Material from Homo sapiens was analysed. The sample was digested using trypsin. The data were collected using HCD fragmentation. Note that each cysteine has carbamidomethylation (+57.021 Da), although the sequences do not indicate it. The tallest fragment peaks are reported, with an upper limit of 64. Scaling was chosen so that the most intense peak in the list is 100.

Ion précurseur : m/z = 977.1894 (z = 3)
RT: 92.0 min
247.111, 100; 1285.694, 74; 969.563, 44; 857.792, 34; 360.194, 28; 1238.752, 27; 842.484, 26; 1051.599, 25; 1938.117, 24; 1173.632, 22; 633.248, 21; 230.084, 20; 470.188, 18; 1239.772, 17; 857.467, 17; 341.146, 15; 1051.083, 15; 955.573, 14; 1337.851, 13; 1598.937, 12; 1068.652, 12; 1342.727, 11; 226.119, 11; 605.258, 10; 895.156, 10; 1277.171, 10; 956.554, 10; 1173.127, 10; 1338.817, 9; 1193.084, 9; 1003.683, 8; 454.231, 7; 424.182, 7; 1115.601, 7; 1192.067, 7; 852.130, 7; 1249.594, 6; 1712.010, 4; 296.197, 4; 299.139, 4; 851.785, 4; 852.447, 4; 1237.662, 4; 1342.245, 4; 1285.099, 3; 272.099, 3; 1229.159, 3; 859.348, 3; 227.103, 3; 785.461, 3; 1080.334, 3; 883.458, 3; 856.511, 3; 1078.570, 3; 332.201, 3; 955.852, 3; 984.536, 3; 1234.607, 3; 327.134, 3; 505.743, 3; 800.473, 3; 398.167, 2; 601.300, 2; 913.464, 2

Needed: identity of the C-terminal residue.
Residue: lysine (K).

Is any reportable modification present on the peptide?
Yes. Present: oxidation on M2.

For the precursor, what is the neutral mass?
It is 2928.546 Da, since (m/z − 1.00728) × 3 gives that value.

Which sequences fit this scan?
- VM(+15.99)IPQDEYPEINFVGLLIGPRGNTLK (very high, 99%)

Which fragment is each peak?
247.111 b2
1285.694 y23^2
969.563 y18^2
360.194 b3
1238.752 y12
842.484 y8
1938.117 y18
1173.632 y21^2 M+1
633.248 int. PQDEY
470.188 int. PQDE
341.146 int. PQD
1051.083 y19^2
955.573 y9
1598.937 y15
1068.652 y10
226.119 int. PQ
895.156 y24^3
1277.171 y23-NH3^2
1173.127 y21^2
454.231 int. IPQD
1115.601 y20^2
1712.010 y16
296.197 b3-CH4SO
1342.245 y24^2
227.103 int. PE
785.461 y7
856.511 y16^2
332.201 a3
955.852 prec-CH4SO^3
601.300 int. PEINF